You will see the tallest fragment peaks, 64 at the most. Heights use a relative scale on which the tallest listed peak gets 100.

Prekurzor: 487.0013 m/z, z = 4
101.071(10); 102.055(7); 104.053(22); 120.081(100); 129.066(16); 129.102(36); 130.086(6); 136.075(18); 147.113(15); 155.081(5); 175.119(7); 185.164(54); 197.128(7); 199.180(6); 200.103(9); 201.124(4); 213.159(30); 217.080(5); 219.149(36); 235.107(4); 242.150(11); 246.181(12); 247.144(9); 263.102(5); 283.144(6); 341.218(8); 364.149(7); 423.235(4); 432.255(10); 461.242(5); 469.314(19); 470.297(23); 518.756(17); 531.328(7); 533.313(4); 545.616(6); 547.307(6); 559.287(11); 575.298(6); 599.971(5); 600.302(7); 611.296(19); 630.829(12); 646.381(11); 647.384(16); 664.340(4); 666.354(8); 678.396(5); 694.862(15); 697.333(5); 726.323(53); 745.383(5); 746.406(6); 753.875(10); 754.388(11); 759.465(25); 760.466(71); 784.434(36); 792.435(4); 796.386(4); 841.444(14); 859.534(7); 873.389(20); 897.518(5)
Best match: FYKLDELDENFVKER - probable, 90%
Molecular formula: C89H133N21O28; Share of listed intensity explained: 24%; Cleavages seen: 12 of 14; Order not shown by the fragments: D5-E6, K13-E14
Ion assignments: Imm-E (102.055), Imm-F (120.081), Imm-Y (136.075), y1+ (175.119), a2+ (283.144), y3+ (432.255), y7++ (461.242), y8++ (518.756), y4+ (531.328), y13+++ (545.616), y9++ (575.298), y14+++ (599.971), y14+++ isotope (600.302), y5+ (678.396), y11++ (697.333), y12++ (753.875), y6+ (792.435), b6+ (796.386)
Looks chimeric with: AGATDFIPKPWEK [z=3] - b2+ (129.066), y1+ (147.113), b3+ (200.103), y4+ (559.287), y6+ (784.434), y7+ (897.518)

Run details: Enzymatic digestion was performed using trypsin. Mass spectrometer Orbitrap Exploris 480, fragmentation HCD.